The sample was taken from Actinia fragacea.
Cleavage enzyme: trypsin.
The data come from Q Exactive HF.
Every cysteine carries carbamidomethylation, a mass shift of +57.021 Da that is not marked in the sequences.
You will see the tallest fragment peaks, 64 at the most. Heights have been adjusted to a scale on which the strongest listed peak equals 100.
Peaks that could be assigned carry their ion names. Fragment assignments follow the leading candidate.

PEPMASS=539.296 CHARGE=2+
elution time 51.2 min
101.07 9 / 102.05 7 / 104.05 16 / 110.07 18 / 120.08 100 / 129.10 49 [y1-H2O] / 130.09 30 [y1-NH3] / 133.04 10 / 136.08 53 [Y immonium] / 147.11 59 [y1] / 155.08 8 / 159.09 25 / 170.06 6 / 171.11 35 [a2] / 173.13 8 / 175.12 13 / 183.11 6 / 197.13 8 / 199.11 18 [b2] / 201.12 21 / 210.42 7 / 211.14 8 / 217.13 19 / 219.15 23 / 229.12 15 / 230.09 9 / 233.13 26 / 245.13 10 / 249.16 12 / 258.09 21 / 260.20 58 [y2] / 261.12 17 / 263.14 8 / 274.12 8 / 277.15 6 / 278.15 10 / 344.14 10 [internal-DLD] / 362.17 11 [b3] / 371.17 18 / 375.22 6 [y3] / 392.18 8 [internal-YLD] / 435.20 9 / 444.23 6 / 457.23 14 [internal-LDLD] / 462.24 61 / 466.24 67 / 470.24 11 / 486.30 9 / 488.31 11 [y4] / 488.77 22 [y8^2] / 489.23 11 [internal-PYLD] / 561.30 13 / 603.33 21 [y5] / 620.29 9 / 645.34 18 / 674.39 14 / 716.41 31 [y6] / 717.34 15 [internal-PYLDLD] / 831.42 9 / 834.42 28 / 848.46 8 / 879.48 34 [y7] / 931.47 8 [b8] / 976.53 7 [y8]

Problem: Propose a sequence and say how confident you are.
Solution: TPYLDLDIK [very strong, 99%]

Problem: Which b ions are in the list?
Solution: b2, b3 and b8.

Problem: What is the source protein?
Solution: Isocitrate dehydrogenase [NADP] (LOC116303639, A0A6P8IQ88, Actinia tenebrosa), residues 70 to 78.

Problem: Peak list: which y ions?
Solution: y1, y2, y3, y4, y5, y6, y7 and y8.